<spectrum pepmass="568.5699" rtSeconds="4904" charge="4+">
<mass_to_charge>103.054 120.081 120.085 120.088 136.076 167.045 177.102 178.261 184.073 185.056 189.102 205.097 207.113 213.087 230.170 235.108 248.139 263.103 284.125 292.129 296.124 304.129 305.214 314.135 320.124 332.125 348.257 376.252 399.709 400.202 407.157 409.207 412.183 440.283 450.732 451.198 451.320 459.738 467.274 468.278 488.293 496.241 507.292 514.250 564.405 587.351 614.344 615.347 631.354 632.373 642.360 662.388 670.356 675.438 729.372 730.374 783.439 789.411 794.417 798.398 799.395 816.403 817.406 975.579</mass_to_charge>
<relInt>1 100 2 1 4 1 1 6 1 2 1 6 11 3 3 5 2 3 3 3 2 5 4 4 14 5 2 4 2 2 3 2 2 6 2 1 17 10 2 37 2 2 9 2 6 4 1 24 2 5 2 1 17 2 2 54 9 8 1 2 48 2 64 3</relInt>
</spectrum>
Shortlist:
1. [TMTpro]-AMYLPDTLSPADQLK[TMTpro] 90%
Modified residues: a TMTpro tag on the N-terminus and a TMTpro tag on K15 | Elemental formula: C90[13C]14H169N19[15N]4O30S | Theoretical neutral mass: 2270.2478 Da | Backbone bonds with an ion: 7 of 14 | Protein match: Mitochondrial proton/calcium exchanger protein (Letm1, Q9Z2I0) | Measured neutral mass: 2270.250 Da | Order not shown by the fragments: P5-S9, P10-Q13
Fragment assignments:
* 451.320 = y1
* 564.405 = y2
* 975.579 = y6
* 488.293 = y6++
* 376.252 = b1
* 507.292 = b2
* 670.356 = b3
* 783.439 = b4
* 675.438 = y3-NH3
* 348.257 = a1
* 642.360 = a3
* 136.076 = imm Y
* 305.214 = tag ion

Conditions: Source organism: Mus musculus. Experimental condition: material: heart. enzyme=trypsin. Fragmentation was carried out by HCD, with Orbitrap Fusion Lumos as the instrument.